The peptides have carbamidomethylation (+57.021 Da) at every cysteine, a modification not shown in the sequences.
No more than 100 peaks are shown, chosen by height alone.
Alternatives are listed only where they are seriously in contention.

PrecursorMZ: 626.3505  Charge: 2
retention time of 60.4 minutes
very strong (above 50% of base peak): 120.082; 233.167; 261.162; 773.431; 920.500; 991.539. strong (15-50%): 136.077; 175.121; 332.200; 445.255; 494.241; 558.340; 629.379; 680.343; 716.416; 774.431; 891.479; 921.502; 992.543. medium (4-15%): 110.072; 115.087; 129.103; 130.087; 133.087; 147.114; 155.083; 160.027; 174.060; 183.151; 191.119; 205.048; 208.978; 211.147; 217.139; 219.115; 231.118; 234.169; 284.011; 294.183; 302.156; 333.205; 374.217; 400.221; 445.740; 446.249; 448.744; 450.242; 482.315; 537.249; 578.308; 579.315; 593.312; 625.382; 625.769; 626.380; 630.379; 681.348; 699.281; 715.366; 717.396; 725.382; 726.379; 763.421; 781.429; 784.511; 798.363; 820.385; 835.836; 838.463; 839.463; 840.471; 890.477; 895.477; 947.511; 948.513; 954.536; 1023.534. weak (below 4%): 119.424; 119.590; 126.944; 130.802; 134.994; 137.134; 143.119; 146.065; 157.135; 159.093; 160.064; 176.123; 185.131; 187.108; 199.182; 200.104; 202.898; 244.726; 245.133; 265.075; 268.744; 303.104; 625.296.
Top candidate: LFAFGSALAQAR, probability 0.99
Intensity explained: 62%
Protein's organism: Homo sapiens
Measured neutral mass: 1250.686 Da
Residues the ladder does not order: L1-F2, Q10-A11
Labelled peaks: 175.121 = y1, 374.217 = y3, 445.255 = y4, 558.340 = y5, 629.379 = y6, 716.416 = y7, 773.431 = y8, 920.500 = y9, 991.539 = y10, 261.162 = b2, 332.200 = b3, 233.167 = a2, 157.135 = internal AL-CO, 185.131 = internal AL, 191.119 = internal FA-CO, 200.104 = internal AQ, 219.115 = internal FA, 120.082 = imm(F), 176.123 = y1 M+1, 234.169 = a2 M+1, 333.205 = b3 M+1, 630.379 = y6 M+1, 774.431 = y8 M+1, 921.502 = y9 M+1, 992.543 = y10 M+1

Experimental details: The specimen is from Homo sapiens. Fragmentation | HCD.